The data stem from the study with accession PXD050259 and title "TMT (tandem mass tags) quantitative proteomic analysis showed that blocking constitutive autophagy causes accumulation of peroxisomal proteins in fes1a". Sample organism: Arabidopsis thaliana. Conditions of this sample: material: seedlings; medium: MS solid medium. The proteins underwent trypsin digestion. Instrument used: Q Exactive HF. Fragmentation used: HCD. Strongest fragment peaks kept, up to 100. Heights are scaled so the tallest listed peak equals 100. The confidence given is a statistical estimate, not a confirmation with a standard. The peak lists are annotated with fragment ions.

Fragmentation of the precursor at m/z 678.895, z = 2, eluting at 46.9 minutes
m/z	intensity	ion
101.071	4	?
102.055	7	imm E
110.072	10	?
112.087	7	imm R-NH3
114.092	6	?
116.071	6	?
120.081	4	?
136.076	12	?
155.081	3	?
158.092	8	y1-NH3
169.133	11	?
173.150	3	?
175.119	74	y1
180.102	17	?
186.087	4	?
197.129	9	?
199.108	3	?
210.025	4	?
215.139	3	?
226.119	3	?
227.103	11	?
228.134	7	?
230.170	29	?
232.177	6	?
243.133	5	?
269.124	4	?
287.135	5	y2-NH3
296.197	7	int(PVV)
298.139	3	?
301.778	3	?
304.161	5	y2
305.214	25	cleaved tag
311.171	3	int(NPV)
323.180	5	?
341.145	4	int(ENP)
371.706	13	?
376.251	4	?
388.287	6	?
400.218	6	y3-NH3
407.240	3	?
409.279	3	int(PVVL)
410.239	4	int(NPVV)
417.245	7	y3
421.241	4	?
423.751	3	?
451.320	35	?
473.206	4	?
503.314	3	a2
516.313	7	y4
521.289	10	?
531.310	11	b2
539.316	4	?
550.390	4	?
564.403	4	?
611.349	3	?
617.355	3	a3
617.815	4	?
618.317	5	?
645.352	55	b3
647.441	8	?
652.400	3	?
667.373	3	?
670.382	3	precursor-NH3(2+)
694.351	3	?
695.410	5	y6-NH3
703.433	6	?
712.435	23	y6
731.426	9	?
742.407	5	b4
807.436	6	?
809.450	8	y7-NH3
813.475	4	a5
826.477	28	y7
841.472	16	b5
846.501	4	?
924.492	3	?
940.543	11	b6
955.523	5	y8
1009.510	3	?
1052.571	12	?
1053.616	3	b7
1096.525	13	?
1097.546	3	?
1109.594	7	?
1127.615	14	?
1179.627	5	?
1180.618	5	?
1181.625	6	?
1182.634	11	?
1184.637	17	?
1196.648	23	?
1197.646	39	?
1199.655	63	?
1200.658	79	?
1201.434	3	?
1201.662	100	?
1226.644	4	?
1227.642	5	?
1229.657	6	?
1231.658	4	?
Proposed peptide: [TMTpro]-PENPVVLER (very high)
Monoisotopic mass: 1355.7734 Da | Share of listed intensity explained: 32% | Bonds covered: 8 of 8 | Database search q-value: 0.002 | Measured neutral mass: 1355.775 Da | Cleavage: one end was not made by the enzyme | Residues whose order the peaks leave open: none